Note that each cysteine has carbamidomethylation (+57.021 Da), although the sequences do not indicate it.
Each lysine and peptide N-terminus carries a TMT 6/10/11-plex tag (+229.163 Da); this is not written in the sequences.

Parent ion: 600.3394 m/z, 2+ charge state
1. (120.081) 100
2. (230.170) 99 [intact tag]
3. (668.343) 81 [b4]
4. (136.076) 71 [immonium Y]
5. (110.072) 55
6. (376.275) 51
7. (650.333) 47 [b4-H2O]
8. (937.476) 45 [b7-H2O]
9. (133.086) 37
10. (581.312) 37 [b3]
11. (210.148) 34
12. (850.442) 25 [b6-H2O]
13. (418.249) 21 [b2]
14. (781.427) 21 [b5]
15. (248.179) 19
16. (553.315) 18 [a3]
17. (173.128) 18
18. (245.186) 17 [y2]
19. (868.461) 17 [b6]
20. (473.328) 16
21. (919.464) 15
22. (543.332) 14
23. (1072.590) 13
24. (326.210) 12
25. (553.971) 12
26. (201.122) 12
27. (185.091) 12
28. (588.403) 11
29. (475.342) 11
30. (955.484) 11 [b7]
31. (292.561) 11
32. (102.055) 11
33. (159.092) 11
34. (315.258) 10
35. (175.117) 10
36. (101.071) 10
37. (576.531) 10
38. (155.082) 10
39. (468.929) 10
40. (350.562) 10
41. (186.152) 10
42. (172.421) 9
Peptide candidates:
1. STYSLSSIL [very strong]
Error: -0.5 ppm
Bonds covered: 6 of 8
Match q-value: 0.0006
Peptide ends: one end was not made by the enzyme
Stretches of unproven order: S1-T2

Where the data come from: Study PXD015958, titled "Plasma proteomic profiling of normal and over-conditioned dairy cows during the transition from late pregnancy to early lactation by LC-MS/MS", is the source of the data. Material from Bos taurus was analysed. Sample details: strain: Holstein; material: blood plasma. Cleaved with trypsin. Acquired on Q Exactive Plus.